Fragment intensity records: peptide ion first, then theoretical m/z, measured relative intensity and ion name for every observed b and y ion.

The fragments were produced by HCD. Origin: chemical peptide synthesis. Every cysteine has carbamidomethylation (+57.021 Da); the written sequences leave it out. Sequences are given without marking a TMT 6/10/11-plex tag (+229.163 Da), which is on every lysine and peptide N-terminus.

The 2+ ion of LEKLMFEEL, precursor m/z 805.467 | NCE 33
'132.1019': 20 (y1)
'261.1445': 20 (y2)
'343.2543': 100 (b1)
'471.8231': 230 (b4(2+))
'472.2969': 100 (b2)
'537.2555': 20 (y4)
'537.3433': 520 (b5(2+))
'610.8775': 410 (b6(2+))
'675.3988': 860 (b7(2+))
'739.9201': 1000 (b8(2+))
'829.5547': 40 (b3)
'942.6389': 40 (b4)
'1073.6793': 50 (b5)
'1138.6379': 60 (y7)
'1220.7477': 30 (b6)
'1267.6805': 60 (y8)
'1349.7903': 20 (b7)

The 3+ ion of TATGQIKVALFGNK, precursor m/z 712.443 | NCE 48
'331.2179': 860 (b1)
'376.2757': 760 (y1)
'402.2550': 570 (b2)
'490.3187': 210 (y2)
'503.3027': 420 (b3)
'547.3401': 460 (y3)
'560.3242': 380 (b4)
'579.8660': 450 (b7(2+))
'629.4002': 160 (b8(2+))
'664.9188': 110 (b9(2+))
'688.3827': 1000 (b5)
'694.4086': 380 (y4)
'721.4608': 40 (b10(2+))
'801.4668': 330 (b6)
'807.4926': 130 (y5)
'878.5297': 180 (y6)
'977.5981': 80 (y7)

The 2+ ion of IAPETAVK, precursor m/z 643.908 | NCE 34
'343.2543': 660 (b1)
'376.2757': 420 (y1)
'414.2914': 820 (b2)
'437.2658': 30 (y6(2+))
'475.3441': 130 (y2)
'546.3813': 110 (y3)
'640.3867': 100 (b4)
'647.4290': 190 (y4)
'741.4344': 80 (b5)
'776.4716': 40 (y5)
'812.4716': 100 (b6)
'873.5243': 1000 (y6)
'911.5400': 130 (b7)
'944.5614': 600 (y7)

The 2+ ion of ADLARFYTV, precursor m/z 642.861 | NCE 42
'118.0863': 50 (y1)
'219.1339': 290 (y2)
'301.2073': 220 (b1)
'378.7319': 500 (b5(2+))
'382.1973': 20 (y3)
'416.2343': 1000 (b2)
'452.2661': 80 (b6(2+))
'529.3184': 730 (b3)
'533.7978': 80 (b7(2+))
'584.3217': 80 (b8(2+))
'600.3555': 440 (b4)
'685.3668': 50 (y5)
'756.4039': 60 (y6)
'869.4880': 480 (y7)
'984.5149': 130 (y8)

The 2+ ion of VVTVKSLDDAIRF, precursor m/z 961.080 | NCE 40
'322.1874': 100 (y2)
'329.2386': 900 (b1)
'428.3070': 420 (b2)
'506.3085': 1000 (y4)
'529.3547': 350 (b3)
'621.3355': 930 (y5)
'628.4232': 150 (b4)
'650.9156': 100 (b8(2+))
'708.4291': 410 (b9(2+))
'736.3624': 100 (y6)
'743.9477': 130 (b10(2+))
'796.9641': 90 (y12(2+))
'800.4897': 90 (b11(2+))
'849.4465': 100 (y7)
'878.5403': 80 (b12(2+))
'936.4785': 140 (y8)
'985.6810': 120 (b5)
'1300.8241': 120 (b8)
'1415.8510': 130 (b9)
'1493.8525': 90 (y11)